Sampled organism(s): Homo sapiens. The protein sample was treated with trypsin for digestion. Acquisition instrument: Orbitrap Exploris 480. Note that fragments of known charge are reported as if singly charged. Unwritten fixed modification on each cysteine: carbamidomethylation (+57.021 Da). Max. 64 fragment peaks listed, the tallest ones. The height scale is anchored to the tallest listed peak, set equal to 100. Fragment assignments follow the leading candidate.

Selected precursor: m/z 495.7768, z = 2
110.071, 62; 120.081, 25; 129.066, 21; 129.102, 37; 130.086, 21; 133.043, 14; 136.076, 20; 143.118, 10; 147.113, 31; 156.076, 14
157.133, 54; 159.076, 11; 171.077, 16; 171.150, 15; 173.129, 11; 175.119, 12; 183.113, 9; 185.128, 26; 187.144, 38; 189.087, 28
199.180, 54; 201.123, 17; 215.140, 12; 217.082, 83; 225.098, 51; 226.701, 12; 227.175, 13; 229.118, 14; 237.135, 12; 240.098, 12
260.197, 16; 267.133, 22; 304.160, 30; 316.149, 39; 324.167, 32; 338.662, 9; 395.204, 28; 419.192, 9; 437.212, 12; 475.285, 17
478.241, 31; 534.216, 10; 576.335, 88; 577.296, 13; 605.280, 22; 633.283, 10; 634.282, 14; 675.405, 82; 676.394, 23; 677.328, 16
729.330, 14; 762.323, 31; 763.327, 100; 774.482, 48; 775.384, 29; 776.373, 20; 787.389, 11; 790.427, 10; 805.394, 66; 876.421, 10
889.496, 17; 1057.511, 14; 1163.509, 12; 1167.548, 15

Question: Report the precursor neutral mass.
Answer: 989.539 Da, from (m/z − 1.00728) × 2.

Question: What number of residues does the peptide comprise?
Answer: A total of 9 residues.

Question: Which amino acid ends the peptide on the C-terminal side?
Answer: It is lysine (K).

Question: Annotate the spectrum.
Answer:
mz,ion
147.113,y1
260.197,y2
475.285,y4
576.335,y5
675.405,y6
774.482,y7
889.496,y8
217.082,b2
316.149,b3
129.102,y1-H2O
130.086,y1-NH3
189.087,a2

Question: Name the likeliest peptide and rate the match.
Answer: TDVVTTNLK
Probability correct: 99%
Could also be: n/a

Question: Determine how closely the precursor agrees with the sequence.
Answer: The calculated value is m/z 495.7769, and the resulting error is -0.3 ppm.

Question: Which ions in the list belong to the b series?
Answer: b2 and b3.

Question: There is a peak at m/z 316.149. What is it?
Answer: The signal at m/z 316.149 is annotated b3: the first 3 residues (TDV), charge 1+.

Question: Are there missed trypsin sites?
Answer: Count: 0.